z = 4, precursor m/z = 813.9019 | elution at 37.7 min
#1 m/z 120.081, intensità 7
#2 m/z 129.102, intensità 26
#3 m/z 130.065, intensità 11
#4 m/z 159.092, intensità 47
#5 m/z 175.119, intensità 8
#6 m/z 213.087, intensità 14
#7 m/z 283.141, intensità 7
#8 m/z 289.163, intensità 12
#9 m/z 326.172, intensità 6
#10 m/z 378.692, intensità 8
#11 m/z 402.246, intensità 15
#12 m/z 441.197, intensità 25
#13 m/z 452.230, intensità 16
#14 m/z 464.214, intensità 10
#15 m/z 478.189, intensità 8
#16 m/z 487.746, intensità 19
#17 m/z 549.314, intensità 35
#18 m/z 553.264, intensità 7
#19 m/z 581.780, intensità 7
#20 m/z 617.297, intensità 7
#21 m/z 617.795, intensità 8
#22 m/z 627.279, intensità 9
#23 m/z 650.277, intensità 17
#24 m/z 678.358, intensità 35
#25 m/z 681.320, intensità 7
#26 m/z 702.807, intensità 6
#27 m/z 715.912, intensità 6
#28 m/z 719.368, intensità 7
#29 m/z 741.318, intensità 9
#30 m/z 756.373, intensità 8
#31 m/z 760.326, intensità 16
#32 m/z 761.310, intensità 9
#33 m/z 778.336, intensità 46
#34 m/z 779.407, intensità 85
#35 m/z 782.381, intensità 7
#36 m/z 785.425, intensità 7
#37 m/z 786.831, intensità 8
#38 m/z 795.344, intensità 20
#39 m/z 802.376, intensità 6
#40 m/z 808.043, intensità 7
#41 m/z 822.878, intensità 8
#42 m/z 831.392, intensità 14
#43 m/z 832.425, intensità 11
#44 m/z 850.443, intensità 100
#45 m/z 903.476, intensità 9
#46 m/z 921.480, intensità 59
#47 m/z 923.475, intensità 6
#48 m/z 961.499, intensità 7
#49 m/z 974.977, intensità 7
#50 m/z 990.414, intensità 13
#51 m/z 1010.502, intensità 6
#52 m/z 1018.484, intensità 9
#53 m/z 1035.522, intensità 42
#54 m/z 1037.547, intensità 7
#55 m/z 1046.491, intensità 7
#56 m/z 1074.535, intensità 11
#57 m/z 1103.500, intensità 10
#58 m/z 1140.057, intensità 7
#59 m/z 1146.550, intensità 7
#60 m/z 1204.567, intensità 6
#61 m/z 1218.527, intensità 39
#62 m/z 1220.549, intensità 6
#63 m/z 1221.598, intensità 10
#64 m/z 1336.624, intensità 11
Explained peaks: 175.119 [y1], 719.368 [y6], 961.499 [y8], 974.977 [y18^2], 1010.502 [y19^2], 1074.535 [y21^2], 1140.057 [y22^2], 756.373 [b6], 378.692 [b6^2], 452.230 [b7^2], 487.746 [b8^2], 553.264 [b9^2], 581.780 [b10^2], 617.297 [b11^2], 681.320 [b13^2], 1146.550 [b22^2], 831.392 [y7-NH3], 120.081 [F immonium], 617.795 [b11^2 isotope]
Peptide: VDRFTHFAMGAAGMALKDSGLDLEAEDKTR (fairly confident)
Calculated monoisotopic mass: 3251.5703 Da | Precursor mass error: +2.5 ppm | Share of listed intensity explained: 16% | Protein: 3-oxoacyl-[acyl-carrier-protein] synthase 2 (Amuc_1327, B2UKM8) | Protein positions: 72-101 | Observed mass: 3251.578 Da
Probably co-isolated: DGKYGEQPDLDWNAATEFINR [z=3] - 289.163 [y2], 402.246 [y3], 464.214 [b4], 549.314 [y4], 650.277 [b6], 678.358 [y5], 778.336 [b7], 779.407 [y6], 850.443 [y7], 921.480 [y8], 990.414 [b9], 1035.522 [y9], 1103.500 [b10], 1218.527 [b11], 1221.598 [y10], 1336.624 [y11]

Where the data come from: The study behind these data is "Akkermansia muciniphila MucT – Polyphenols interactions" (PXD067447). Sample species: Akkermansia muciniphila ATCC BAA-835. Experimental condition: strain: MucT (ATCC BAA-835); material: cells; medium: basal medium; treatment: vehicle control; time: 21 h. The peptides come from proteins digested with trypsin. Acquired on Orbitrap Exploris 480 with HCD.